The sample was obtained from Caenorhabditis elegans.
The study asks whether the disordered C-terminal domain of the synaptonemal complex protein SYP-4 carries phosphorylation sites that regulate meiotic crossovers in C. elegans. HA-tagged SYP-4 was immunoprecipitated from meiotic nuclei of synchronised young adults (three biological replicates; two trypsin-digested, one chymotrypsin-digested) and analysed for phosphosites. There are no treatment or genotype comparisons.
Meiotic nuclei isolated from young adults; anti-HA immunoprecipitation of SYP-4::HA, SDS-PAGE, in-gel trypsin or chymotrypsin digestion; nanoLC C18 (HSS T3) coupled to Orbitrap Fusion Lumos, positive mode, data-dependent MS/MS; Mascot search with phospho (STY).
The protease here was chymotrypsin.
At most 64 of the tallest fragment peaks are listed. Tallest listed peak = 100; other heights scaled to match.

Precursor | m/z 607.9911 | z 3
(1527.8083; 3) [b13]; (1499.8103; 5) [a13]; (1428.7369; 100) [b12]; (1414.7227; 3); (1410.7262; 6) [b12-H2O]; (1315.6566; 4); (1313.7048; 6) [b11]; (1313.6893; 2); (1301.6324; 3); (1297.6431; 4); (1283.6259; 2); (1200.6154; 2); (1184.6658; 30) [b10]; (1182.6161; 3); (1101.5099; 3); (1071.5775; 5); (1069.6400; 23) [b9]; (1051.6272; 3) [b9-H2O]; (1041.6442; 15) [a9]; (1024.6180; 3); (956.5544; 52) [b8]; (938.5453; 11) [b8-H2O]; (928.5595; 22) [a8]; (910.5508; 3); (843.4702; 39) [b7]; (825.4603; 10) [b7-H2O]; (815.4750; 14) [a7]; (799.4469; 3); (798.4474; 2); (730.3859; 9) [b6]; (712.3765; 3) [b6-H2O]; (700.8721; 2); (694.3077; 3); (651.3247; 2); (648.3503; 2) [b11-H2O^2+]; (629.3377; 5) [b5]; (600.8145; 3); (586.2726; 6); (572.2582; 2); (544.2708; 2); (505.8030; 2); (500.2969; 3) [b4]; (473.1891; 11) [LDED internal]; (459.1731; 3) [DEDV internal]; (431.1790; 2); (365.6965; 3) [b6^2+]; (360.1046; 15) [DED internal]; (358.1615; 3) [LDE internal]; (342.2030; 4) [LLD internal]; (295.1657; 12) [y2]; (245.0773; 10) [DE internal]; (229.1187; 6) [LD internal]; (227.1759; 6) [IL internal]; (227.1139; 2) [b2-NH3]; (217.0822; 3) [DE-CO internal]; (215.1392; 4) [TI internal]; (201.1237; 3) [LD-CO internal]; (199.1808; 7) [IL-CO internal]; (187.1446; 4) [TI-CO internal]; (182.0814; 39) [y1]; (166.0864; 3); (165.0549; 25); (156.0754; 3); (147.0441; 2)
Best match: SRKQETILLDEDVIY - firm
Monoisotopic mass: 1820.9520 Da | Precursor error: -0.3 ppm | Organism: Caenorhabditis elegans | Precursor neutral mass: 1820.951 Da | Order not shown by the fragments: S1-Q4